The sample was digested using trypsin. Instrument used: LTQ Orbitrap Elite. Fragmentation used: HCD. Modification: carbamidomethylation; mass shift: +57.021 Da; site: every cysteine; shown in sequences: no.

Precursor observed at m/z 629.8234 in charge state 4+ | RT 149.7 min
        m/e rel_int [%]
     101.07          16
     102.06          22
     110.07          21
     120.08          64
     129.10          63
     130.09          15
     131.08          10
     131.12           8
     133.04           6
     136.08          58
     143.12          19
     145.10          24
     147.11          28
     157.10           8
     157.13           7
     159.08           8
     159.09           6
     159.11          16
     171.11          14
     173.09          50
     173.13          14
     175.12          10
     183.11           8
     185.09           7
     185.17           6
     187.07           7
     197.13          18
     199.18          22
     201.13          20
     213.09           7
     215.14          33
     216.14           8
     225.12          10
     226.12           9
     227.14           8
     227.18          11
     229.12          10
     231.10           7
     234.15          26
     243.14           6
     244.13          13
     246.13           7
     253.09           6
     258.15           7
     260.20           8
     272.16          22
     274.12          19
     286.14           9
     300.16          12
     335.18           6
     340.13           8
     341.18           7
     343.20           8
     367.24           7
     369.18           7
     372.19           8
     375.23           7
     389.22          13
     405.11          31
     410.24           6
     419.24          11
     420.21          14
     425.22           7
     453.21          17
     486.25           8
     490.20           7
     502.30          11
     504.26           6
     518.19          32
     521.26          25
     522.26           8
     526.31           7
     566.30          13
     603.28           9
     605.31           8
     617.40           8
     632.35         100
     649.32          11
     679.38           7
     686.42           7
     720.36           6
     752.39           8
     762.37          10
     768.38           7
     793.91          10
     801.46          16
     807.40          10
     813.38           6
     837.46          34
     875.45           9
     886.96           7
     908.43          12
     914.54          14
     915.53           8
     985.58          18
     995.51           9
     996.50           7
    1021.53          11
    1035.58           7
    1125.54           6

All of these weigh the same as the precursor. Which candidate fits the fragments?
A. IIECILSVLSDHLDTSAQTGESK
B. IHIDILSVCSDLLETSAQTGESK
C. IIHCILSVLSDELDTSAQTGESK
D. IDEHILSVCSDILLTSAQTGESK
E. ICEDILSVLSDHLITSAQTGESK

Candidate E: ICEDILSVLSDHLITSAQTGESK. Ion types: b and y; matched: 9 for A, 9 for B, 11 for C, 10 for D and 13 for E.

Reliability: very strong, 99%
Annotation: {"y1": 147.11, "y2": 234.15, "y4": 420.21, "y5": 521.26, "y6": 649.32, "y7": 720.36, "y8": 807.40, "y9": 908.43, "y10": 1021.53, "y15++": 793.91, "y17++": 886.96, "b2": 274.12, "b4": 518.19, "y1-H2O": 129.10, "y1-NH3": 130.09, "y2-H2O": 216.14, "y3-H2O++": 173.09, "b7-H2O": 813.38, "a2": 246.13, "a4": 490.20, "internal SDH": 340.13, "internal CED": 405.11, "internal LSDH": 453.21, "Q immonium": 101.07, "E immonium": 102.06, "H immonium": 110.07, "C(cam) immonium": 133.04}
Probable co-eluting peptide: TAVALDAILNQK [z=2] - b3 272.16, b4 343.20, y3 389.22, y4 502.30, y6 686.42, y7 801.46, y8 914.54, y9 985.58